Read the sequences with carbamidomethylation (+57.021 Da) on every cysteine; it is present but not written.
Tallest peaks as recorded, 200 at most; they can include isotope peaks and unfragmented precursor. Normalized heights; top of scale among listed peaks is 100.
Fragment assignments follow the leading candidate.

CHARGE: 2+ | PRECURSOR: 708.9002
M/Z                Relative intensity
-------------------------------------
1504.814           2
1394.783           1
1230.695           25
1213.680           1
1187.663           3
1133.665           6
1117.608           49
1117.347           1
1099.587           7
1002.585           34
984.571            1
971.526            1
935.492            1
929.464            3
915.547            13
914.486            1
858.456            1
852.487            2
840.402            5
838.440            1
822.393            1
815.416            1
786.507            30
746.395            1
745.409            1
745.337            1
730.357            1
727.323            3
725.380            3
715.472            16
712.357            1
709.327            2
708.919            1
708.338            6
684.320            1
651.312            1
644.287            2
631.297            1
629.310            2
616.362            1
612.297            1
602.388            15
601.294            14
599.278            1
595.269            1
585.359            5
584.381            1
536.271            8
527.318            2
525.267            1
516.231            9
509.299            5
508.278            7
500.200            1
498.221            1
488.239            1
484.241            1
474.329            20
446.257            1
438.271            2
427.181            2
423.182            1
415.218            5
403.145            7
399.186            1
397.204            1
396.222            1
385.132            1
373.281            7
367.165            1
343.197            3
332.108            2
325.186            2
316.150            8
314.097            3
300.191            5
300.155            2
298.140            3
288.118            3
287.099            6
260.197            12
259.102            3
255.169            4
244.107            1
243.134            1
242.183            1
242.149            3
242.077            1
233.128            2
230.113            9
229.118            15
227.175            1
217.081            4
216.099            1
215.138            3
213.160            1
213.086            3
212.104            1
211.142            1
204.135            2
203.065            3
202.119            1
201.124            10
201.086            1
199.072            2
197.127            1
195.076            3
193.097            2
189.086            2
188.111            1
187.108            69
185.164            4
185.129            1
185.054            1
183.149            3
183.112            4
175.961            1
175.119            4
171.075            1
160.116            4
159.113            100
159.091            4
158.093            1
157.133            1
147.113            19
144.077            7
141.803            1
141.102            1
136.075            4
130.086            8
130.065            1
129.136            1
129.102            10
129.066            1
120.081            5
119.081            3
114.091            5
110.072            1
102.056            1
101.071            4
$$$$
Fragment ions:
y1 +K	147.113
y2 +I	260.197
y3 +L	373.281
y4 +T	474.329
y5 +Q	602.388
y6 +L	715.472
y7 +A	786.507
y8 +E	915.547
y9 +S	1002.585
y10 +D	1117.608
y11 +I	1230.695
b2 +SV	187.108
b3 +I	300.191
b4 +D	415.218
b6 +SE	631.297
b8 +AL	815.416
y1-H2O	129.102
y1-NH3	130.086
y5-H2O	584.381
y5-NH3	585.359
y9-H2O	984.571
b4-H2O	397.204
b5-H2O	484.241
b7-H2O	684.320
a2	159.113
internal AL-CO	157.133
internal DS-H2O	185.054
internal AL	185.129
internal VI-CO	185.164
internal SE-CO	189.086
internal TL-H2O	197.127
internal SE-H2O	199.072
internal EA	201.086
internal ID-CO	201.124
internal QT-CO	202.119
internal DS	203.065
internal QT-H2O	212.104
internal VI	213.160
internal TL	215.138
internal SE	217.081
internal LI	227.175
internal ID	229.118
internal QT	230.113
internal LQ	242.149
internal SEA	288.118
internal IDS-H2O	298.140
internal DSE-H2O	314.097
internal IDS	316.150
internal LQT-H2O	325.186
internal DSE	332.108
internal LQT	343.197
internal DSEA	403.145
immonium Q	101.071
immonium E	102.056
a2 isotope	160.116
b2 isotope	188.111
Proposed peptide: SVIDSEALQTLIK
Certainty: 0.99
Also possible: none
Mods: none; Elemental formula: C62H109N15O22; Calculated monoisotopic mass: 1415.7872 Da; Precursor error: -0.9 ppm; Matched intensity: 73%; From protein: Peptide hydrolase (BJF96_g6525, A0A2J8EW69); Position in protein: 19-31; Neutral mass: 1415.786 Da; Order taken from the database: S1-V2

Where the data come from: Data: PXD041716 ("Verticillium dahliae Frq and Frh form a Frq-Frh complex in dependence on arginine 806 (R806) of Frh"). Origin (species): Verticillium dahliae JR2. Sample details: strain: JR2; material: mycelium; medium: simulated xylem medium; time: 2 days; extract: GFP pull-down eluate. Enzyme used for proteolysis: trypsin. Data were collected on Q Exactive HF. These are deconvoluted peaks, so an ion of higher charge, the precursor included, can appear at its 1+ m/z.